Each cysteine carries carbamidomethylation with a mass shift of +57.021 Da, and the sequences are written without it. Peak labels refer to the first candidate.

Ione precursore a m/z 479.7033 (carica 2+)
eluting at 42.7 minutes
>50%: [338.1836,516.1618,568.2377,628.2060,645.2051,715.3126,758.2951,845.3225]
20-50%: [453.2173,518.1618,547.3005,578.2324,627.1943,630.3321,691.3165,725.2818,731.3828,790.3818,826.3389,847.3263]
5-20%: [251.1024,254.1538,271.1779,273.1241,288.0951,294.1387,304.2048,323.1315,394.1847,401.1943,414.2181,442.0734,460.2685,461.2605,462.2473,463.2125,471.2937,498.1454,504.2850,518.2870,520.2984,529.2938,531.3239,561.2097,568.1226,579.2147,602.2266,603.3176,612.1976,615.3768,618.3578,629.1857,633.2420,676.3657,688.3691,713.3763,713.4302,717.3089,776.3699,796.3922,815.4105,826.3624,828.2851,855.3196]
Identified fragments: 338.1836 is y2, 453.2173 is y3, 568.2377 is y4, 715.3126 is y5, 826.3389 is y6-NH3
Sequence: DQFDDYR - high
PTMs: none
Calculated monoisotopic mass: 957.3828 Da
Explained intensity: 16%
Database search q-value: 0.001
Protein: GTP-binding protein ypt5 (ypt5, P36586)
Location: 37-43
Taxon: Schizosaccharomyces pombe
Neutral mass: 957.392 Da
Order taken from the database: D1-Q2, Y6-R7

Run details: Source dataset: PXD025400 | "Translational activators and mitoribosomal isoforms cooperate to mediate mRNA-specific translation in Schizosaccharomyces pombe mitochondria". Biological source: Schizosaccharomyces pombe 927. Sample details: material: mitochondria; extract: anti-cMyc immunoprecipitate. Protein cleavage by trypsin. The instrument used was timsTOF Pro.